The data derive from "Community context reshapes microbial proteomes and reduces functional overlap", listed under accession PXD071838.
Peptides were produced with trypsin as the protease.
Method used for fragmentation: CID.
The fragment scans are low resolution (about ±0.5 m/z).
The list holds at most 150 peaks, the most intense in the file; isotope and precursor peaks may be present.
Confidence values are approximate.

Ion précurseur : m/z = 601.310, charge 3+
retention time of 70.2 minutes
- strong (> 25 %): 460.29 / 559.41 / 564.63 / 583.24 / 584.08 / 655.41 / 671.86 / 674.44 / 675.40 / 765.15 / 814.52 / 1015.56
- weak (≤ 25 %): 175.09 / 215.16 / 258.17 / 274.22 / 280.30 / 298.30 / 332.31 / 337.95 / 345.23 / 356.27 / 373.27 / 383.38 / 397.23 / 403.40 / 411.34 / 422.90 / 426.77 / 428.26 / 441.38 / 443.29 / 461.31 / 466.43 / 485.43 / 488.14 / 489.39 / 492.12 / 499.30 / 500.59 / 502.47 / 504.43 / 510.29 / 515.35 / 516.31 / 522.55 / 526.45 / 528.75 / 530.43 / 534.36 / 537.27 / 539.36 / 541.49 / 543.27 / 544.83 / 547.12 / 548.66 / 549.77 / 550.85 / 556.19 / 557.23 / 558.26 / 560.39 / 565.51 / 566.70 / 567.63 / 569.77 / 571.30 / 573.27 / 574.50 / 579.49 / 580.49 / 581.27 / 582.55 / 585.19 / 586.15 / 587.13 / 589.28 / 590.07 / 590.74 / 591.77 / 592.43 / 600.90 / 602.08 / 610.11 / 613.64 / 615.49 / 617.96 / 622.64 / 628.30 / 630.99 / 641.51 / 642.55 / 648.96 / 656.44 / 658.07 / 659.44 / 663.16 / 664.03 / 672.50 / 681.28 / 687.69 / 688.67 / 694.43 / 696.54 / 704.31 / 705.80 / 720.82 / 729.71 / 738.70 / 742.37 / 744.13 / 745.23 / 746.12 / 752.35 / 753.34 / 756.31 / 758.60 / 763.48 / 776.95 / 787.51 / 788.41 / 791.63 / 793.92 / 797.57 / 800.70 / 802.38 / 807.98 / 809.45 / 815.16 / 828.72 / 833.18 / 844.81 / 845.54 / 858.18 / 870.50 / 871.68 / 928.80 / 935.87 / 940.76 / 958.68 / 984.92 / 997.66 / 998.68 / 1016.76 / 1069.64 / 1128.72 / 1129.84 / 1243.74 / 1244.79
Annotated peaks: y_6 at 674.44 | y_4 at 460.29 | b_10 at 1015.56 | y_5 at 559.41 | b_11++ at 564.63 | b_13++ at 671.86 | b_15++ at 765.15 | y_6 M+1 at 675.40 | b_6 at 655.41 | b_16++ at 814.52 | b_10-H2O++ at 499.30 | y_15++ at 809.45 | b_12 at 1243.74 | b_10 M+1 at 1016.76 | b_11 at 1128.72 | y_2 at 274.22 | y_3 at 345.23 | b_14++ at 729.71 | y_13++ at 696.54 | y_6++ at 337.95 | b_12 M+1 at 1244.79 | y_5 M+1 at 560.39 | y_4 M+1 at 461.31 | b_3-H2O or y_5++ at 280.30 | y_9++ at 466.43 | b_4 at 411.34 | b_9 at 958.68 | y_7 at 787.51 | b_5 at 526.45 | y_1 at 175.09 | b_11 M+1 at 1129.84 | b_3 at 298.30 | y_4-NH3 at 443.29
Possible identities:
- LAILDETDSGLDVDAVR [firm, 99%]
Mods: none; Chemical formula: C76H128N20O30; Theoretical neutral mass: 1800.9105 Da; Taxon: Butyrivibrio fibrisolvens; Order not shown by the fragments: L1-A2, T7-D8